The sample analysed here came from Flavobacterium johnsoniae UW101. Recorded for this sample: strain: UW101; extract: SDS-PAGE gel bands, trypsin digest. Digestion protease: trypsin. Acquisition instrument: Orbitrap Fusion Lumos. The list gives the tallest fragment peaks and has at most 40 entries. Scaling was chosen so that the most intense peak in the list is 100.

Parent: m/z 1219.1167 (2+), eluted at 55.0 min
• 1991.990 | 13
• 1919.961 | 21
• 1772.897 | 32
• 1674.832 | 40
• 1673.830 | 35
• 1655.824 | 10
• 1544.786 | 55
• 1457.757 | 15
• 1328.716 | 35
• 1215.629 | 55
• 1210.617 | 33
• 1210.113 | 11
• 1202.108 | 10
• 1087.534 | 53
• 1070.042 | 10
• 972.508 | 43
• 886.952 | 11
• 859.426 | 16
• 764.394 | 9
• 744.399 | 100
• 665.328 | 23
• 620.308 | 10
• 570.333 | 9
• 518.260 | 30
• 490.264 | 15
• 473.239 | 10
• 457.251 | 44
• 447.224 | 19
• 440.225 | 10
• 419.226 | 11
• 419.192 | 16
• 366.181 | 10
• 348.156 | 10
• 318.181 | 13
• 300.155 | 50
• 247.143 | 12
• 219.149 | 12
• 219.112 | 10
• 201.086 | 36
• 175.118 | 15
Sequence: AEVFAFVESELKDLDSSLPNAR (near certain)
Elemental formula: C108H169N27O37
Calculated monoisotopic mass: 2436.2173 Da
Error: +0.6 ppm
Matched intensity: 89%
Bond coverage: 17 of 21
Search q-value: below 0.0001
Labelled peaks:
175.118	y1
201.086	b2
219.112	int(FA)
219.149	int(VF-CO)
247.143	int(VF)
300.155	b3
318.181	int(VFA)
366.181	int(FAF)
419.226	a4
440.225	y4-NH3
447.224	b4
457.251	y4
490.264	a5
518.260	b5
570.333	y5
665.328	b6
744.399	y7
764.394	b7
859.426	y8
886.952	y16^2
972.508	y9
1087.534	y10
1210.113	precursor-H2O^2
1215.629	y11
1328.716	y12
1457.757	y13
1544.786	y14
1655.824	y15-H2O
1673.830	y15
1674.832	y15 isotope
1772.897	y16
1919.961	y17